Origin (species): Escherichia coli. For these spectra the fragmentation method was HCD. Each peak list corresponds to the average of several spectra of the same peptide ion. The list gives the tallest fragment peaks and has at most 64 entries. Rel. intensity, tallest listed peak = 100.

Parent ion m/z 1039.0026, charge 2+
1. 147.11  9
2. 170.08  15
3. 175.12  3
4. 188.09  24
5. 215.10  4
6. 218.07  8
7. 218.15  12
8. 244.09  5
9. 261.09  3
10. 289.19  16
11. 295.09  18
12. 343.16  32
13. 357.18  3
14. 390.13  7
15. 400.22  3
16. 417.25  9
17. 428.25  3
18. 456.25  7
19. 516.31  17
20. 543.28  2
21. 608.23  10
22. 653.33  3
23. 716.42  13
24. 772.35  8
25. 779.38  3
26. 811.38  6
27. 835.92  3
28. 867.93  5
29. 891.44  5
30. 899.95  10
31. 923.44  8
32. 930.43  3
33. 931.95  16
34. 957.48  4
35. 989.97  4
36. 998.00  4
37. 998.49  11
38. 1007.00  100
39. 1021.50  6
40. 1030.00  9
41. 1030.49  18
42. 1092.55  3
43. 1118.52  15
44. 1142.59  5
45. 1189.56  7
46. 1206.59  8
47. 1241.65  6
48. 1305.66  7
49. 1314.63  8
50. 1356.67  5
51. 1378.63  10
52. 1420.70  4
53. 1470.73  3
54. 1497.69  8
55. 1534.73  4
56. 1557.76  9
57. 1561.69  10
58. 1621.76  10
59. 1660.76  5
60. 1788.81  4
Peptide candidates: {"VDQLSNDVNAM[+15.9949]RSDVQAAK": "very high, 99%"}
PTMs: oxidation on M11
Chemical formula: C83H141N27O33S
Theoretical neutral mass: 2075.9906 Da
Matched intensity: 71%
Backbone bonds with an ion: 13 of 18
Source protein: Major outer membrane lipoprotein Lpp (lpp, P69776)
Protein's organism: Escherichia coli
Labelled peaks: 147.11 [y1], 218.15 [y2], 289.19 [y3], 417.25 [y4], 516.31 [y5], 1092.55 [y10], 1206.59 [y11], 1305.66 [y12], 653.33 [y12++], 1420.70 [y13], 1534.73 [y14], 1621.76 [y15], 811.38 [y15++], 867.93 [y16++], 931.95 [y17++], 215.10 [b2], 343.16 [b3], 456.25 [b4], 543.28 [b5], 772.35 [b7], 1561.69 [b14], 1660.76 [b15], 1788.81 [b16], 930.43 [b17++], 400.22 [y4-NH3], 1142.59 [y11-CH4SO], 1189.56 [y11-NH3], 1241.65 [y12-CH4SO], 1356.67 [y13-CH4SO], 1470.73 [y14-CH4SO], 1557.76 [y15-CH4SO], 779.38 [y15-CH4SO++], 835.92 [y16-CH4SO++], 899.95 [y17-CH4SO++], 923.44 [y17-NH3++], 1497.69 [b14-CH4SO], 428.25 [a4], 1007.00 [p-CH4SO++], 1030.00 [p-H2O++], 1030.49 [p-NH3++], 244.09 [int(DQ)], 357.18 [int(DQL)]